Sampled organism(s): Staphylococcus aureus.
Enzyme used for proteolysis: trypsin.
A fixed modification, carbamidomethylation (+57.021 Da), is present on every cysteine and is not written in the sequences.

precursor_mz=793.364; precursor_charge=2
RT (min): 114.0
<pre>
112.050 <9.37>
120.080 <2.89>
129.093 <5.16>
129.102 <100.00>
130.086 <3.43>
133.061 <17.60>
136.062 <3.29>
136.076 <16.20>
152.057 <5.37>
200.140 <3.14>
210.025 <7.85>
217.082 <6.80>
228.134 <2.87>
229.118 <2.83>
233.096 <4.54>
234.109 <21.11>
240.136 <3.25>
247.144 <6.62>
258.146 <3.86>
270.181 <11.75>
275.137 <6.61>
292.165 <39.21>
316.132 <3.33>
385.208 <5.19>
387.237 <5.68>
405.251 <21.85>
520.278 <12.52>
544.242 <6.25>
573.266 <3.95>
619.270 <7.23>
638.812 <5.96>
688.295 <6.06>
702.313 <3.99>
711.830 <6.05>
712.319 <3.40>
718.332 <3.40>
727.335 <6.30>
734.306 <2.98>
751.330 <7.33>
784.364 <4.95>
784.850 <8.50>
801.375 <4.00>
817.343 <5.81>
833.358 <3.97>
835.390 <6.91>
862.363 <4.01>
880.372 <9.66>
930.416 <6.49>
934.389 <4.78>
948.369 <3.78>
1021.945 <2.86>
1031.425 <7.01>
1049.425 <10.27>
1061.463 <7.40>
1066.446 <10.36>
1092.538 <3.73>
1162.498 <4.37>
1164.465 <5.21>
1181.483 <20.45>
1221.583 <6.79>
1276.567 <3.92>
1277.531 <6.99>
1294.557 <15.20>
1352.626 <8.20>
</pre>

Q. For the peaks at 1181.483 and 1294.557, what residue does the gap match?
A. The observed gap, 113.074, agrees with the residue mass of leucine or isoleucine (L/I), 113.084.

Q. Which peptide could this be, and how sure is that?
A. YKIDWEKEEMTN
ID confidence: 99%

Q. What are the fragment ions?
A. 292.165 (b2), 405.251 (b3), 234.109 (y2), 1181.483 (y9), 133.061 (y1), 136.076 (imm Y), 1294.557 (y10), 520.278 (b4), 1066.446 (y8), 1049.425 (y8-NH3), 880.372 (y7), 784.850 (parent-NH3^2), 1352.626 (b10), 751.330 (y6), 1277.531 (y10-NH3), 835.390 (b6), 217.082 (y2-NH3), 1221.583 (b9), 275.137 (b2-NH3), 727.335 (b11^2), 544.242 (int IDWE), 711.830 (y11^2), 387.237 (b3-H2O), 1164.465 (y9-NH3), 784.364 (parent-H2O^2), 233.096 (int MT), 862.363 (y7-H2O), 573.266 (int WEKE), 1276.567 (y10-H2O), 258.146 (int EK), 1092.538 (b8), 718.332 (b11-H2O^2), 316.132 (int WE), 240.136 (int EK-H2O), 734.306 (y6-NH3), 229.118 (int ID)